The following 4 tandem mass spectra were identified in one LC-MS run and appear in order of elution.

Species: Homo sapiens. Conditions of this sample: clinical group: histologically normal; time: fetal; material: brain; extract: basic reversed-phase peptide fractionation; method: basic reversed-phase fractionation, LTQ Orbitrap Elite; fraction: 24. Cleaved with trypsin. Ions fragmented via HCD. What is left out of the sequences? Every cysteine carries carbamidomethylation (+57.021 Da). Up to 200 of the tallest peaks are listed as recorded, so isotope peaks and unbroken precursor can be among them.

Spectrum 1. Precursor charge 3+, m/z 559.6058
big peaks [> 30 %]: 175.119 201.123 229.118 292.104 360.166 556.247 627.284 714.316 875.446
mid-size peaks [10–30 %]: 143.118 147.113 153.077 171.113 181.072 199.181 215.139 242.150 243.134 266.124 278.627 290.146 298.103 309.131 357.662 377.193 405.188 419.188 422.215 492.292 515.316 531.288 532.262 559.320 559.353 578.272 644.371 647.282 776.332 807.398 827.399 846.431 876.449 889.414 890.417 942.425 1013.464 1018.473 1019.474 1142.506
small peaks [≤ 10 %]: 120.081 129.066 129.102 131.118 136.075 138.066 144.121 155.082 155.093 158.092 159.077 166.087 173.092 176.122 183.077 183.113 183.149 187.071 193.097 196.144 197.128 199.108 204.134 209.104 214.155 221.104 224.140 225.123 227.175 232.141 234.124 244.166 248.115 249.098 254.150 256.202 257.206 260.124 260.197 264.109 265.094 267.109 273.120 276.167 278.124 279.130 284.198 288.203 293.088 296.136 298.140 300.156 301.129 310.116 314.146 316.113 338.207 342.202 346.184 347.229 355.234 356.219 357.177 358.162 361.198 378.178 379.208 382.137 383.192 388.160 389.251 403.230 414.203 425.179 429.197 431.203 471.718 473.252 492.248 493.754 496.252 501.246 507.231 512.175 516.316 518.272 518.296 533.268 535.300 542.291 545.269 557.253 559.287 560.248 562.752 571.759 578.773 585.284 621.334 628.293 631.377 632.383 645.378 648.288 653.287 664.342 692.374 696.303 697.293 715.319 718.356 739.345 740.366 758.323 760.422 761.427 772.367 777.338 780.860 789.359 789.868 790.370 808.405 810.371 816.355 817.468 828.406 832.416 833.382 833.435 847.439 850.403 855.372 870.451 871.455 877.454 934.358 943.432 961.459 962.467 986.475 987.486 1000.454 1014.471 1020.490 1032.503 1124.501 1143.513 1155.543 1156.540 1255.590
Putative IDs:
1. [Carbamyl]-HQLLEADISAHEDR [99%]
Labelled peaks: a1+ at 153.077, y1-NH3+ at 158.092, int SA at 159.077, y1+ at 175.119, y1+ M+1 at 176.122, b1+ at 181.072, int IS-H2O at 183.113, int AD at 187.071, int LL-CO at 199.181, int IS at 201.123, int AH at 209.104, int QL-CO at 214.155, int LE-CO at 215.139, int LE-H2O at 225.123, int LL at 227.175, int DI at 229.118, int QL at 242.150, int LE at 243.134, int HE-H2O at 249.098, int HE at 267.109, y2-NH3+ at 273.120, int SAH-H2O at 278.124, y4++ at 278.627, y4++ M+1 at 279.130, y2+ at 290.146, b2-NH3+ at 292.104, int SAH at 296.136, int EAD-H2O at 298.103, int ADI at 300.156, b2+ at 309.131, y5++ at 314.146, int EAD at 316.113, int LLE-H2O at 338.207, int QLL at 355.234, int LLE at 356.219, y6++ at 357.662, y6++ M+1 at 358.162, int HED at 382.137, b3-NH3+ at 405.188, y7++ at 414.203, y3+ at 419.188, b3+ at 422.215, int SAHE at 425.179, int LEAD at 429.197, y8++ at 471.718, y9++ at 507.231, b4-NH3+ at 518.272, b4+ at 535.300, y4+ at 556.247, y4+ M+1 at 557.253, y10-H2O++ at 562.752, y10++ at 571.759, y5+ at 627.284, y5+ M+1 at 628.293, b5+ at 664.342, y6-H2O+ at 696.303, y6-NH3+ at 697.293, y6+ at 714.316, y6+ M+1 at 715.319, b6-NH3+ at 718.356, y7-NH3+ at 810.371, y7+ at 827.399, y7+ M+1 at 828.406, b7-NH3+ at 833.382, b7+ at 850.403, y8+ at 942.425, y8+ M+1 at 943.432, y9+ at 1013.464, y9+ M+1 at 1014.471, b9-H2O+ at 1032.503, y10-H2O+ at 1124.501, y10+ at 1142.506, y10+ M+1 at 1143.513, y11+ at 1255.590

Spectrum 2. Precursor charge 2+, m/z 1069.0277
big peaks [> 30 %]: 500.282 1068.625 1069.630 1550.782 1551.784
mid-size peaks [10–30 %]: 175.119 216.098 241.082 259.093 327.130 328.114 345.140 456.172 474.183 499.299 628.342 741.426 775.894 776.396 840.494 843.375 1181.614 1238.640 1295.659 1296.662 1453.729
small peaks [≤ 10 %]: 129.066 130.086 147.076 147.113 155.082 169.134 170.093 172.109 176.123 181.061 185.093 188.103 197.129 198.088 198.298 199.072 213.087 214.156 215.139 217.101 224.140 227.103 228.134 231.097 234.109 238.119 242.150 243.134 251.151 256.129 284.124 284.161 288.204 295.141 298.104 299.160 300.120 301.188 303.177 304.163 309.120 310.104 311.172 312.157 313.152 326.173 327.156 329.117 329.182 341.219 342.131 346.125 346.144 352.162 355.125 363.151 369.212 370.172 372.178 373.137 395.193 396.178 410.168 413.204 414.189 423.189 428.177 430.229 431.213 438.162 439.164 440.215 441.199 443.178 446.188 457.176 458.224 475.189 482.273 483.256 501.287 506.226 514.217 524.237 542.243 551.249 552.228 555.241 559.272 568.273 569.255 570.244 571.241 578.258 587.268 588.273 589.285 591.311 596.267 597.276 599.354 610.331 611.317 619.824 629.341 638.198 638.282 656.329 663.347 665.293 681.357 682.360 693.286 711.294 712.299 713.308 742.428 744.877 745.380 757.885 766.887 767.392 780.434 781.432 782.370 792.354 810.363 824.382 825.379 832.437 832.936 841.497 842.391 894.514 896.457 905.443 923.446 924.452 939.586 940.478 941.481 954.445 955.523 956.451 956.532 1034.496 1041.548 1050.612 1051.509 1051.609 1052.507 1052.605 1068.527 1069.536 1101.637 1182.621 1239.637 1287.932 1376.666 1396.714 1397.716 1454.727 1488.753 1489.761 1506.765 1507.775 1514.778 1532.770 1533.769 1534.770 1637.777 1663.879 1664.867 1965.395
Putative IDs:
1. EESQLPGTGGPEDVLQPVQ[Deamidated]R [99%]
Labelled peaks: int PG at 155.082, int PV-CO at 169.134, y1+ at 175.119, y1+ M+1 at 176.123, int SQ-CO at 188.103, int PV at 197.129, int SQ-H2O at 198.088, int QL-CO at 214.156, int SQ at 216.098, int SQ M+1 at 217.101, int PE at 227.103, a2+ at 231.097, int PGT-H2O at 238.119, b2-H2O+ at 241.082, int QL at 242.150, int PGT at 256.129, b2+ at 259.093, int GPE at 284.124, y2+ at 304.163, int SQL-H2O at 311.172, int PGTG at 313.152, int PVQ[Deamidated] at 326.173, int ESQ-H2O at 327.130, b3-H2O+ at 328.114, b3-H2O+ M+1 at 329.117, int SQL at 329.182, int VLQ at 341.219, int PED at 342.131, int ESQ at 345.140, b3+ at 346.125, int ESQ M+1 at 346.144, int LPGT at 369.212, int PGTGG at 370.172, int PEDV at 441.199, a4+ at 446.188, b4-H2O+ at 456.172, b4-H2O+ M+1 at 457.176, int ESQL at 458.224, b4+ at 474.183, b4+ M+1 at 475.189, y4-H2O+ at 482.273, y4-NH3+ at 483.256, y4+ at 500.282, y4+ M+1 at 501.287, a5+ at 559.272, b5-H2O+ at 569.255, b5-NH3+ at 570.244, b5+ at 587.268, b5+ M+1 at 588.273, y10++ at 591.311, y5-NH3+ at 611.317, y11++ at 619.824, y5+ at 628.342, y5+ M+1 at 629.341, y6+ at 741.426, y6+ M+1 at 742.428, y15-H2O++ at 766.887, y15-H2O++ M+1 at 767.392, y15++ at 775.894, y15++ M+1 at 776.396, b8-H2O+ at 824.382, y16++ at 832.437, y16++ M+1 at 832.936, y7+ at 840.494, y7+ M+1 at 841.497, b8+ at 842.391, y8+ at 955.523, y8+ M+1 at 956.532, y10+ at 1181.614, y10+ M+1 at 1182.621, y11+ at 1238.640, y11+ M+1 at 1239.637, y12+ at 1295.659, y12+ M+1 at 1296.662, y13+ at 1396.714, y13+ M+1 at 1397.716, y14+ at 1453.729, y14+ M+1 at 1454.727, y15-H2O+ at 1532.770, y15-NH3+ at 1533.769, y15-NH3+ M+1 at 1534.770, y15+ at 1550.782, y15+ M+1 at 1551.784, b16+ at 1637.777, y16+ at 1663.879

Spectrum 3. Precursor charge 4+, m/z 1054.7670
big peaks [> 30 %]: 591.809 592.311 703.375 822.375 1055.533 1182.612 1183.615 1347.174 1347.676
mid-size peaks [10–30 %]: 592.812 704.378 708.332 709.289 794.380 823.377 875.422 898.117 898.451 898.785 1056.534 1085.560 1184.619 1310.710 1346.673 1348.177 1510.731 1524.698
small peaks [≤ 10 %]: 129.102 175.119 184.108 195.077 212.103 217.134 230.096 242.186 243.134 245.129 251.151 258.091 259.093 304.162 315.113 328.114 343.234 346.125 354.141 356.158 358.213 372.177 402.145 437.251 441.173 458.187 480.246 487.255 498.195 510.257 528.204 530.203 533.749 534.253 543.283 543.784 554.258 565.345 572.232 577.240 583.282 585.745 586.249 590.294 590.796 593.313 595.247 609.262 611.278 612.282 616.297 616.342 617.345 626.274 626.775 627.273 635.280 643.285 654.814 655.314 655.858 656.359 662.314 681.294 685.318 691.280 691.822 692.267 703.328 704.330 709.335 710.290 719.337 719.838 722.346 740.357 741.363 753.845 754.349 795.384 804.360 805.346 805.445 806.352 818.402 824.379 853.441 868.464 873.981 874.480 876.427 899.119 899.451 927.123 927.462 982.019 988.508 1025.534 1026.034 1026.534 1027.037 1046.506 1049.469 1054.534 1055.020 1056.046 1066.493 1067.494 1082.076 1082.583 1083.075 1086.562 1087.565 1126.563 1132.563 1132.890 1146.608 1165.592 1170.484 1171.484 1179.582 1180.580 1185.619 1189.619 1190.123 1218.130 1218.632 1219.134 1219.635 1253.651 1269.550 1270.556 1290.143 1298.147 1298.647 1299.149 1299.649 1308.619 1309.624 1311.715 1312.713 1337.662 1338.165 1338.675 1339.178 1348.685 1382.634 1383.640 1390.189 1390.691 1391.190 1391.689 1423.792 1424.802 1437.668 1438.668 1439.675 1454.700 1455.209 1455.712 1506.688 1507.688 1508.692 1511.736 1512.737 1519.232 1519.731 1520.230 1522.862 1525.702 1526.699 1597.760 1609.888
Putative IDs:
1. NPGSTN[Deamidated]HIPFLEESPCGSQISSEHSVIKPPLGDSPGSLSR [85%]
2. N[Deamidated]PGSTNHIPFLEESPCGSQISSEHSVIKPPLGDSPGSLSR [15%]
Same sequence; the site is what is uncertain.
Labelled peaks under the best match: y1+ at 175.119, a2+ at 184.108, b2-NH3+ at 195.077, b2+ at 212.103, int PF-CO at 217.134, int PC-CO at 230.096, int IK at 242.186, int LE at 243.134, int PF at 245.129, int HI at 251.151, int PC at 258.091, int EE at 259.093, int PCG at 315.113, int EES-H2O at 328.114, int EES at 346.125, int TN[Deamidated]H at 354.141, b4+ at 356.158, y3-NH3+ at 358.213, int LEE at 372.177, int SPCG at 402.145, int HSVI at 437.251, int STN[Deamidated]H at 441.173, int PGSTN[Deamidated] at 458.187, int PPLGD at 480.246, int PFLE at 487.255, int PCGSQ at 530.203, b10++ at 533.749, b10++ M+1 at 534.253, y11++ at 543.283, y11++ M+1 at 543.784, b6+ at 572.232, b11++ at 590.294, b11++ M+1 at 590.796, y12++ at 591.809, y12++ M+1 at 592.311, y12++ M+2 at 592.812, y12++ M+3 at 593.313, int PGSTN[Deamidated]H at 595.247, int PFLEE at 616.297, y6+ at 616.342, y6+ M+1 at 617.345, int PCGSQI at 643.285, b12++ at 654.814, b12++ M+1 at 655.314, y13++ at 655.858, y13++ M+1 at 656.359, a7+ at 681.294, b7-H2O+ at 691.280, b7-NH3+ at 692.267, int PFLEES at 703.328, y7+ at 703.375, int PFLEES M+1 at 704.330, y7+ M+1 at 704.378, b7+ at 709.289, b7+ M+1 at 710.290, b13++ at 719.337, b13++ M+1 at 719.838, b14-H2O++ at 753.845, b14-H2O++ M+1 at 754.349, a8+ at 794.380, a8+ M+1 at 795.384, b8-H2O+ at 804.360, b8-NH3+ at 805.346, y16++ at 805.445, b8-NH3+ M+1 at 806.352, y8+ at 818.402, b8+ at 822.375, b8+ M+1 at 823.377, b8+ M+2 at 824.379, y17++ at 873.981, y17++ M+1 at 874.480, y9+ at 875.422, y9+ M+1 at 876.427, y26+++ at 898.117, y26+++ M+1 at 898.451, y26+++ M+2 at 898.785, y26+++ M+3 at 899.119, y27+++ at 927.123, y27+++ M+1 at 927.462, y19++ at 982.019, y10+ at 988.508, y20++ at 1025.534, y20++ M+1 at 1026.034, y20++ M+2 at 1026.534, y20++ M+3 at 1027.037, b10-NH3+ at 1049.469, b10+ at 1066.493, b10+ M+1 at 1067.494, y21++ at 1082.076, y21++ M+1 at 1082.583, y21++ M+2 at 1083.075, y11+ at 1085.560, y11+ M+1 at 1086.562, y11+ M+2 at 1087.565, y12-NH3+ at 1165.592, b11+ at 1179.582, b11+ M+1 at 1180.580, y12+ at 1182.612, y12+ M+1 at 1183.615, y12+ M+2 at 1184.619, y12+ M+3 at 1185.619, y23++ at 1189.619, y23++ M+1 at 1190.123, y24++ at 1218.130, y24++ M+1 at 1218.632, y24++ M+2 at 1219.134, y24++ M+3 at 1219.635, y25++ at 1298.147, y25++ M+1 at 1298.647, y25++ M+2 at 1299.149, y25++ M+3 at 1299.649, b12+ at 1308.619, b12+ M+1 at 1309.624, y13+ at 1310.710, y13+ M+1 at 1311.715, y13+ M+2 at 1312.713, y26-H2O++ at 1337.662, y26-NH3++ at 1338.165, y26-NH3++ M+1 at 1338.675, y26-NH3++ M+2 at 1339.178, y26++ at 1346.673, y26++ M+1 at 1347.174, y26++ M+2 at 1347.676, y26++ M+3 at 1348.177, y27++ at 1390.189, y27++ M+1 at 1390.691, y27++ M+2 at 1391.190, y27++ M+3 at 1391.689, y14+ at 1423.792, y14+ M+1 at 1424.802, b13+ at 1437.668, b13+ M+1 at 1438.668, b13+ M+2 at 1439.675, y28++ at 1454.700, y28++ M+1 at 1455.209, y28++ M+2 at 1455.712, b14-H2O+ at 1506.688, b14-H2O+ M+1 at 1507.688, b14-H2O+ M+2 at 1508.692, y29-NH3++ at 1510.731, y29++ at 1519.232, y29++ M+1 at 1519.731, y29++ M+2 at 1520.230, y15+ at 1522.862, b14+ at 1524.698, b14+ M+1 at 1525.702, b14+ M+2 at 1526.699, y16+ at 1609.888

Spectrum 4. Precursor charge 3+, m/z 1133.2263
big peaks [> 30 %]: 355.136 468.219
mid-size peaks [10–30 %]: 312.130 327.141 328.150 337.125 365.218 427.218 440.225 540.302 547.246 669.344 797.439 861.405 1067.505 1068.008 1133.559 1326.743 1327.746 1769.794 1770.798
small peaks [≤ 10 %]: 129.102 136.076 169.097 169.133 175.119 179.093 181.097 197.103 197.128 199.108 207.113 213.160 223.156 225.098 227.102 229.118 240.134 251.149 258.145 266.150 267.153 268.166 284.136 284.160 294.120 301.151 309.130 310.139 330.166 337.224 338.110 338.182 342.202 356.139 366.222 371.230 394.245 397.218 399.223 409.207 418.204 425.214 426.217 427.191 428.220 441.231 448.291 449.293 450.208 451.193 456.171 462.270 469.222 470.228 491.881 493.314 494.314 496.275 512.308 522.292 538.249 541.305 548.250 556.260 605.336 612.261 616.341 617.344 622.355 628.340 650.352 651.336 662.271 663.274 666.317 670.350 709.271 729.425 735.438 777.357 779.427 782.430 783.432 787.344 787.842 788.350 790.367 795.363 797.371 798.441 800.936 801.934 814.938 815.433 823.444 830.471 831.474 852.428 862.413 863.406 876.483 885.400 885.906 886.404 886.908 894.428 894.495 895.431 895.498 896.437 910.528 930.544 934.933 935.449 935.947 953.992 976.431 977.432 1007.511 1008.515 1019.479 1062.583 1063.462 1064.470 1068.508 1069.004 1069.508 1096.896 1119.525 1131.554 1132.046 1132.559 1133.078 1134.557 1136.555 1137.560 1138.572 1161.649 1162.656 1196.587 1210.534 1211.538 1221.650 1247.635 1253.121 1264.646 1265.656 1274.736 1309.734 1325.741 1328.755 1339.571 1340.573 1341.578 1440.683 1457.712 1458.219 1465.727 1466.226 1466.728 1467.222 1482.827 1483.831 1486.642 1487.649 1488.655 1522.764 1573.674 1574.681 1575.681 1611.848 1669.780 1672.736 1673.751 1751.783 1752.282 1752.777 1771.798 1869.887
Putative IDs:
1. [Carbamyl]-SSHLPTEVIEKPPAVPVSFEFSDAKDENER [99%]
Labelled peaks: int PA at 169.097, int VP-CO at 169.133, y1+ at 175.119, int PT-H2O at 181.097, int SH-CO at 197.103, int VP at 197.128, int PT at 199.108, int VI at 213.160, int HL-CO at 223.156, int SH at 225.098, int EV at 229.118, int EK-H2O at 240.134, int HL at 251.149, int EK at 258.145, int PPA at 266.150, int PPA M+1 at 267.153, int PAV at 268.166, int PVS at 284.160, int PTE-H2O at 310.139, a3+ at 327.141, int PTE at 328.150, int TEV at 330.166, b3-H2O+ at 337.125, int SHL at 338.182, int EVI at 342.202, b3+ at 355.136, b3+ M+1 at 356.139, int PPAV at 365.218, int PPAV M+1 at 366.222, int IEK at 371.230, int KPPA at 394.245, y3+ at 418.204, int PTEV at 427.218, int PTEV M+1 at 428.220, a4+ at 440.225, int LPTE at 441.231, b4-H2O+ at 450.208, int PPAVP at 462.270, b4+ at 468.219, b4+ M+1 at 469.222, b4+ M+2 at 470.228, int PTEVI at 540.302, int PTEVI M+1 at 541.305, y4+ at 547.246, y4+ M+1 at 548.250, y5+ at 662.271, y5+ M+1 at 663.274, b6+ at 666.317, int PTEVIE at 669.344, int PTEVIE M+1 at 670.350, b7-H2O+ at 777.357, y13++ at 787.344, y13++ M+1 at 787.842, y13++ M+2 at 788.350, y6+ at 790.367, b7+ at 795.363, b15++ at 814.938, b15++ M+1 at 815.433, y7+ at 861.405, y7+ M+1 at 862.413, y15++ at 885.400, y15++ M+1 at 885.906, y15++ M+2 at 886.404, y15++ M+3 at 886.908, b8+ at 894.428, b8+ M+1 at 895.431, b8+ M+2 at 896.437, y16++ at 934.933, y8+ at 976.431, y8+ M+1 at 977.432, b9+ at 1007.511, b9+ M+1 at 1008.515, y9+ at 1063.462, y9+ M+1 at 1064.470, y19++ at 1067.505, y19++ M+1 at 1068.008, y19++ M+2 at 1068.508, y19++ M+3 at 1069.004, y20++ at 1131.554, y20++ M+1 at 1132.046, b10+ at 1136.555, b10+ M+1 at 1137.560, b10+ M+2 at 1138.572, y10+ at 1210.534, y10+ M+1 at 1211.538, b11-NH3+ at 1247.635, b11+ at 1264.646, b11+ M+1 at 1265.656, y11+ at 1339.571, y11+ M+1 at 1340.573, y11+ M+2 at 1341.578, y26++ at 1465.727, y26++ M+1 at 1466.226, y26++ M+2 at 1466.728, y26++ M+3 at 1467.222, y12+ at 1486.642, y12+ M+1 at 1487.649, y12+ M+2 at 1488.655, y13+ at 1573.674, y13+ M+1 at 1574.681, y13+ M+2 at 1575.681, b15-NH3+ at 1611.848, y14+ at 1672.736, y14+ M+1 at 1673.751, y15-H2O+ at 1751.783, y15-H2O+ M+1 at 1752.777, y15+ at 1769.794, y15+ M+1 at 1770.798, y15+ M+2 at 1771.798